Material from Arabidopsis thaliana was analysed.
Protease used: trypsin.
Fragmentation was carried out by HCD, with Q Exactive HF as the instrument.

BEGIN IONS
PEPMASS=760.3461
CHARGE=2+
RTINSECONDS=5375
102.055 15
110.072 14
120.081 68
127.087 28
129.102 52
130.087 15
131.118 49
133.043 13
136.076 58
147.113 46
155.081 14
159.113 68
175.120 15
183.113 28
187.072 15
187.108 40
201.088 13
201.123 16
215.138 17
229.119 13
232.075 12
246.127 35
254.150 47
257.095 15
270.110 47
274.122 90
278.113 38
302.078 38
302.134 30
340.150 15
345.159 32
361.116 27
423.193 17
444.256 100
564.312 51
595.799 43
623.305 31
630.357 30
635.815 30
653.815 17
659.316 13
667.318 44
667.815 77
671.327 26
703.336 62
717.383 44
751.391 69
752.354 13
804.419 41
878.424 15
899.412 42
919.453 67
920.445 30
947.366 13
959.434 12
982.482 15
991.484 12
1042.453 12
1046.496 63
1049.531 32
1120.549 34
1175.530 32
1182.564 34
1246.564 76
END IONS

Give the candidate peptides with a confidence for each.
LC[Carbamidomethyl]AEFFESLM[Oxidation]EK
Estimated confidence: almost certain

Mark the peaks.
ion	m/z
b2	274.12
y10	1246.56
imm. F	120.08
y8	1046.50
y1-H2O	129.10
y1	147.11
y7	899.41
a2	246.13
y10-CH4SO	1182.56
b3	345.16
y9	1175.53
y5	623.31
int C[Carbamidomethyl]AE	361.12
y3	423.19
imm. E	102.06
y8-CH4SO	982.48
y1-NH3	130.09
y6	752.35
imm. C(cam)	133.04

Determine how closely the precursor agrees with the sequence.
The theoretical m/z is 760.3440, which gives an error of +2.8 ppm.